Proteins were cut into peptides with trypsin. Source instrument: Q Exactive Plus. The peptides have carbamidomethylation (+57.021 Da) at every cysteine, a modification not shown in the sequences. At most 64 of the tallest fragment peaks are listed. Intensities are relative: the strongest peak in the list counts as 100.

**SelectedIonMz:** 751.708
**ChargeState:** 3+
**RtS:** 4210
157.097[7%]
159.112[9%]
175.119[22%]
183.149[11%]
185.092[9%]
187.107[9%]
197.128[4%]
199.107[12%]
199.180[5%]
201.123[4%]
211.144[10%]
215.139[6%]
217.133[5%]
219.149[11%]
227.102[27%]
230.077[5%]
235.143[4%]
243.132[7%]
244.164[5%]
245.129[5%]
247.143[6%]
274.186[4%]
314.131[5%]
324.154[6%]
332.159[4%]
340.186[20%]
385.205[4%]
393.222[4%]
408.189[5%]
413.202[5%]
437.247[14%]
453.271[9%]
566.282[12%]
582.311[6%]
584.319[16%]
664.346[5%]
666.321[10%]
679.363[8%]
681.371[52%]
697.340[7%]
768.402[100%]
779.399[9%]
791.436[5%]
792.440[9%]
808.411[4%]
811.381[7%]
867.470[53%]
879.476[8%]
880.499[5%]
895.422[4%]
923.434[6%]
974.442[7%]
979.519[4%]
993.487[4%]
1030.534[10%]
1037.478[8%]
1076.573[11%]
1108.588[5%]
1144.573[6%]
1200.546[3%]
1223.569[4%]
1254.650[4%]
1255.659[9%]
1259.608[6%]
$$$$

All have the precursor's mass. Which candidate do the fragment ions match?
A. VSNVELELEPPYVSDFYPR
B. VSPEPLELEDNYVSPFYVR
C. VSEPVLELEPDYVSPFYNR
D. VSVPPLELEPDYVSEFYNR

B, namely VSPEPLELEDNYVSPFYVR.

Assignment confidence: 0.99
Annotation:
- 175.119: y1
- 274.186: y2
- 437.247: y3
- 584.319: y4
- 681.371: y5
- 768.402: y6
- 867.470: y7
- 1030.534: y8
- 1144.573: y9
- 1259.608: y10
- 187.107: b2
- 413.202: b4
- 1223.569: b11
- 664.346: y5-NH3
- 159.112: a2
- 385.205: a4
- 157.097: SP-CO internal
- 183.149: PL-CO internal
- 185.092: SP internal
- 199.107: PE-CO internal
- 211.144: PL internal
- 215.139: LE-CO internal
- 217.133: PF-CO internal
- 227.102: PE internal
- 230.077: DN internal
- 243.132: LE internal
- 245.129: PF internal
- 314.131: SPE internal
- 324.154: PEP internal
- 332.159: SPF internal
- 340.186: EPL internal
- 408.189: PFY internal
- 453.271: PLEL internal
- 566.282: PEPLE internal
- 582.311: PLELE internal
- 679.363: PEPLEL internal
- 697.340: PLELED internal